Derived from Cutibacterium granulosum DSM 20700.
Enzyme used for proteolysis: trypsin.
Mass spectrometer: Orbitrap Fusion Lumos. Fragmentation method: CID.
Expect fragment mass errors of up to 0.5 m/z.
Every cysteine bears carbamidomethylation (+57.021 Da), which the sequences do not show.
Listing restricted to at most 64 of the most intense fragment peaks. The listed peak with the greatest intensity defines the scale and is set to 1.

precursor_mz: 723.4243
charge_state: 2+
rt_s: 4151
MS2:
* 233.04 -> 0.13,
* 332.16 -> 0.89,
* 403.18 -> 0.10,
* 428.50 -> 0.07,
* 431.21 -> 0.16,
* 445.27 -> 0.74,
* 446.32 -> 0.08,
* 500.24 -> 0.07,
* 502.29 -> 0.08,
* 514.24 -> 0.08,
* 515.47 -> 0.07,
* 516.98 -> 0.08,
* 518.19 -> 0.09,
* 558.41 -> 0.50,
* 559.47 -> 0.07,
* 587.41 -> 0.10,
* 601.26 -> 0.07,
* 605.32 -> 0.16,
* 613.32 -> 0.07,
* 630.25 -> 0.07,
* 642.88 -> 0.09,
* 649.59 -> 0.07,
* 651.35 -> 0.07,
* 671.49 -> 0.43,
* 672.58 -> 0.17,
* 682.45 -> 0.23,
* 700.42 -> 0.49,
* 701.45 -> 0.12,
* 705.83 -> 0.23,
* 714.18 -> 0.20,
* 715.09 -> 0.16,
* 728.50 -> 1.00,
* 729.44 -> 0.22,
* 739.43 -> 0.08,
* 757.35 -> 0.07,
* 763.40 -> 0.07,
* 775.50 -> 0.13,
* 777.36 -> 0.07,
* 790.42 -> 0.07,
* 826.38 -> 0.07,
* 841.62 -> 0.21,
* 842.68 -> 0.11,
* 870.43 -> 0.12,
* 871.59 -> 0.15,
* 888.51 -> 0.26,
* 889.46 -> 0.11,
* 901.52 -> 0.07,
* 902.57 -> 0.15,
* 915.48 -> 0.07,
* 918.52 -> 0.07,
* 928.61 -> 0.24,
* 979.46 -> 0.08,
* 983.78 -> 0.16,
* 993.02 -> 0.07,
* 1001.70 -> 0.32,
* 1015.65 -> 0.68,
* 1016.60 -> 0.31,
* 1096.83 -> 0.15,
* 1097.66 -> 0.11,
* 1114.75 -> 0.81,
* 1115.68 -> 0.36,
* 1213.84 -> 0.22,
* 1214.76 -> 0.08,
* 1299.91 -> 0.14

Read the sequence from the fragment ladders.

The precursor m/z of 723.4243 at charge 2+ translates to a neutral mass of 1444.834 Da.

y ions, from the C-terminus, starting at water plus a proton (19.018):
y? 445.27: +426.25 = a gap of unknown composition
y? 558.41: +113.14 = L/I
y? 671.49: +113.08 = L/I
y? 728.50: +57.01 = G
y? 841.62: +113.12 = L/I
y? 928.61: +86.99 = S
y? 1015.65: +87.04 = S
y? 1114.75: +99.10 = V
y? 1213.84: +99.09 = V
Mass difference, last y ion to MH+: 232.00 = perhaps M + T (order unknown)

b series read N-terminus first; origin at a proton (1.007):
b2 233.04: +232.03 = perhaps M + T (order unknown)
b4 431.21: +198.17 = perhaps P + T, or V + V (order unknown)
b5 518.19: +86.98 = S
b6 605.32: +87.13 = S
b8 775.50: +170.18 = perhaps A + V, or G + L/I (order unknown)
b9 888.51: +113.01 = L/I
b10 1001.70: +113.19 = L/I
b? 1299.91: +298.21 = a gap of unknown composition
Whole peptide (MH+, less water) minus the last b ion: 127.92 = K/Q

These singly charged ions give only part of the sequence: <gap 232.03>VVSSLGLL<gap 298.21>(K/Q). L = Leu or Ile.

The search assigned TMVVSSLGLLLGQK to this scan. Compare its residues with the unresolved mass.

The gap of 232.03 is TM, calculated 232.088.
The gap of 298.21 is LGQ, calculated 298.164.
Total: 1444.832 Da calculated, 1444.834 Da from the precursor.

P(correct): 0.99
Fragment matches: b2 (233.04), b3 or y3 (332.16), a4 (403.18), b4 (431.21), y4 (445.27), y4 isotope (446.32), b5-H2O (500.24), b5 (518.19), y5 (558.41), y5 isotope (559.47), b6-H2O (587.41), b6 (605.32), y6 (671.49), y6 isotope (672.58), b7-H2O (700.42), b7-H2O isotope (701.45), y7 (728.50), y7 isotope (729.44), b8-H2O (757.35), b8 (775.50), y8 (841.62), y8 isotope (842.68), b9-H2O (870.43), b9 (888.51), b9 isotope (889.46), y9 (928.61), b10 (1001.70), y10 (1015.65), y10 isotope (1016.60), y11 (1114.75), y11 isotope (1115.68), y12 (1213.84), y12 isotope (1214.76), b13 (1299.91)